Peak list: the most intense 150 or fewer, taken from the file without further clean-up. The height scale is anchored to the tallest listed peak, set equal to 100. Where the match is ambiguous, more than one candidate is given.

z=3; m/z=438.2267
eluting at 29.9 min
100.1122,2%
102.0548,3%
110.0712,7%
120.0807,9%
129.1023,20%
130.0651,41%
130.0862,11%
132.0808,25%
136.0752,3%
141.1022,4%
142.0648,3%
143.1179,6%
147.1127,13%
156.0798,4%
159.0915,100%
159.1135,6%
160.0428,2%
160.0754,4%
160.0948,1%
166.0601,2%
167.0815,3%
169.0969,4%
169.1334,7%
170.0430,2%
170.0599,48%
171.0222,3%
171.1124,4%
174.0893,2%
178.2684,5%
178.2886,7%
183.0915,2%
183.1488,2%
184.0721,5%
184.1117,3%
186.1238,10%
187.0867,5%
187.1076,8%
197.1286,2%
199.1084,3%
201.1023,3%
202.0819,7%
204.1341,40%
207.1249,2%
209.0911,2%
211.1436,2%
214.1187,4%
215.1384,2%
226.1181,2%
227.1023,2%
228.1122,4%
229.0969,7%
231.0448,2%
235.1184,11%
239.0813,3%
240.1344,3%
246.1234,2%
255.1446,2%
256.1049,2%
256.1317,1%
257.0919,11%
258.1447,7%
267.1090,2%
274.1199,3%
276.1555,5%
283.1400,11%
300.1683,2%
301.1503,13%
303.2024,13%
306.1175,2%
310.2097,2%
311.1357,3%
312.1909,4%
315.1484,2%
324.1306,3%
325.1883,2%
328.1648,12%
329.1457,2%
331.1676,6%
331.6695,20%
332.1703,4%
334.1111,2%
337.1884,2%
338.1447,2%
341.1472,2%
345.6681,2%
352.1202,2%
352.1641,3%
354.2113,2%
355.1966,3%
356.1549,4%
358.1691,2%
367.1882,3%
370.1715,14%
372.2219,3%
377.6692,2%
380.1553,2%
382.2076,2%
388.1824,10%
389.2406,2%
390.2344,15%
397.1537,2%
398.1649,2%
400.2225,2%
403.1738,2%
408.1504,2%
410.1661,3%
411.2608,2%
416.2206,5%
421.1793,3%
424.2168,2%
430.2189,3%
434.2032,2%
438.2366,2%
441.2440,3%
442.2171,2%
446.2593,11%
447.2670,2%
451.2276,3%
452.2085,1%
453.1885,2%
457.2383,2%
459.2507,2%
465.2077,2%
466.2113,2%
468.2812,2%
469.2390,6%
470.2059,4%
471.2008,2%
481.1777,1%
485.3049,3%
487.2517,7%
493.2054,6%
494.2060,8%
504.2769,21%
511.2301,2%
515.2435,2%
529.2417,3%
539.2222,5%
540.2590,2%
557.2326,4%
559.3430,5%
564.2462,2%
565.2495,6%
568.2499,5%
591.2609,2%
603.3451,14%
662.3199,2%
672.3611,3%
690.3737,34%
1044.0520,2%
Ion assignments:
* 147.1127 = y1 +K
* 276.1555 = y2 +E
* 389.2406 = y3 +L
* 446.2593 = y4 +G
* 559.3430 = y5 +L
* 235.1184 = b2 +PH
* 421.1793 = b4 +GE
* 568.2499 = b5 +F
* 377.6692 = b6++ +W
* 129.1023 = y1-H2O
* 130.0862 = y1-NH3
* 258.1447 = y2-H2O
* 403.1738 = b4-H2O
* 207.1249 = a2
* 540.2590 = a5
* 306.1175 = HGE-H2O internal
* 324.1306 = HGE internal
* 471.2008 = HGEF internal
* 102.0548 = imm(E)
* 110.0712 = imm(H)
* 120.0807 = imm(F)
* 159.0915 = imm(W)
* 447.2670 = y4 M+1
Possible identities:
- PHGEFWLGLEK | good, 90%
Modifications: none; Chemical formula: C63H89N15O16; Monoisotopic mass: 1311.6612 Da; Precursor mass error: -2.2 ppm; Matched intensity: 25%; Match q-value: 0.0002; Species: Homo sapiens; Precursor neutral mass: 1311.658 Da; Cleavage: one end was not made by the enzyme; Order not fixed by the main ion series: P1-H2, G3-E4

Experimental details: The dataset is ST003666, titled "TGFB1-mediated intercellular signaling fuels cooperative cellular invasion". The sample analysed here came from Homo sapiens. Conditions of this sample: material: conditioned medium; strain: leader subpopulation. The sample was digested using trypsin. These are HCD spectra acquired on Thermo Orbitrap Fusion Lumos Tribrid.